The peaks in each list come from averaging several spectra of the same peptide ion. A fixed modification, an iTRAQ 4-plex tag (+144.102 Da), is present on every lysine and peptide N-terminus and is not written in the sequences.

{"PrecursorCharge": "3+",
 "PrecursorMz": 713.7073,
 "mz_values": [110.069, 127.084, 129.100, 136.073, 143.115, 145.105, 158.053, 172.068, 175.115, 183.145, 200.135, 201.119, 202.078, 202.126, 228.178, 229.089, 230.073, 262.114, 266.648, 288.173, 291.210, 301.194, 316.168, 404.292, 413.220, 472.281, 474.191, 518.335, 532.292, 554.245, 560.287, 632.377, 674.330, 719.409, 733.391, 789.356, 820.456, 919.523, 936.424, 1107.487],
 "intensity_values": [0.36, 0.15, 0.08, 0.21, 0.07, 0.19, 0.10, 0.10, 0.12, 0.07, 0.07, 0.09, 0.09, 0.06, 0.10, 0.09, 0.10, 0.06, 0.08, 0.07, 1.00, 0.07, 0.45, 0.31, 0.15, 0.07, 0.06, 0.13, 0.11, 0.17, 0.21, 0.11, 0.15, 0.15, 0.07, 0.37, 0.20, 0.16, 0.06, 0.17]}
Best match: GNPFNDFNGIVTSNNIK
Confidence: near certain
Mods: only the fixed ones
Elemental formula: C89[13C]6H147N25[15N]2O29
Theoretical neutral mass: 2138.1000 Da
Matched intensity: 73%
Cleavages seen: 15 of 16
Stretches of unproven order: N8-G9
Matched peaks:
145.105: whole tag
172.068: int. NG
201.119: int. VT
202.078: int. SN
202.126: b1
229.089: int. NN
230.073: int. ND
262.114: int. FN
288.173: a2
291.210: y1
316.168: b2
404.292: y2
413.220: b3
474.191: int. PFND
518.335: y3
532.292: a4
560.287: b4
632.377: y4
674.330: b5
719.409: y5
733.391: y12++
789.356: b6
820.456: y6
919.523: y7
936.424: b7
1107.487: b9

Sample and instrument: The sample is from Plasmodium falciparum. Fragmentation was carried out by HCD.